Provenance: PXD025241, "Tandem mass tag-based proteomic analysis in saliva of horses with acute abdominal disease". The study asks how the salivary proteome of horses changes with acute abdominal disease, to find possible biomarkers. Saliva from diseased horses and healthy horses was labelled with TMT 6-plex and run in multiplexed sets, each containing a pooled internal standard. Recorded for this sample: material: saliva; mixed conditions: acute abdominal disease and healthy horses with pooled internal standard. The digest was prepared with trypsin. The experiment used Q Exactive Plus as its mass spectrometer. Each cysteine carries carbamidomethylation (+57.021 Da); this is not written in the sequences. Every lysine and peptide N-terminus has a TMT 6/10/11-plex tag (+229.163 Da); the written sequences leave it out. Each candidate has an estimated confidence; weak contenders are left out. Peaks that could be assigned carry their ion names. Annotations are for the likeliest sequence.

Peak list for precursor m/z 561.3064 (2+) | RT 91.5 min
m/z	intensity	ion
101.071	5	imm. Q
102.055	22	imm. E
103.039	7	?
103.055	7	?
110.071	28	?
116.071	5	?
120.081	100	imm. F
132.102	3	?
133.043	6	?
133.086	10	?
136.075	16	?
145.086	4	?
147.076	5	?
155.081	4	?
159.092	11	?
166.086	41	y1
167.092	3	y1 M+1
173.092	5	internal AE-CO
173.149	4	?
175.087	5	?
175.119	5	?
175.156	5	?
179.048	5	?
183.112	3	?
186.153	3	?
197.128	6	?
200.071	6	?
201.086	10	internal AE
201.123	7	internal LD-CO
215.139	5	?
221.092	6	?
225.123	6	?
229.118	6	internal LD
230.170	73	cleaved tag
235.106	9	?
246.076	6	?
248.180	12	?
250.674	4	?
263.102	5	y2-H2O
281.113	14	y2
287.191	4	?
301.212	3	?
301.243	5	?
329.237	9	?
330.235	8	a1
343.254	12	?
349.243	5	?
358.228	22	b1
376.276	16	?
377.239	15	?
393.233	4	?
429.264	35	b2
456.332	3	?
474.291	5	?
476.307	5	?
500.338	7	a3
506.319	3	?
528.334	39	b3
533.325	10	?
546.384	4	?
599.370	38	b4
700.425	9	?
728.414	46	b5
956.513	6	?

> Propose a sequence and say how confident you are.
1) QAVAELDF (0.99)

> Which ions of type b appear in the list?
b1, b2, b3, b4 and b5.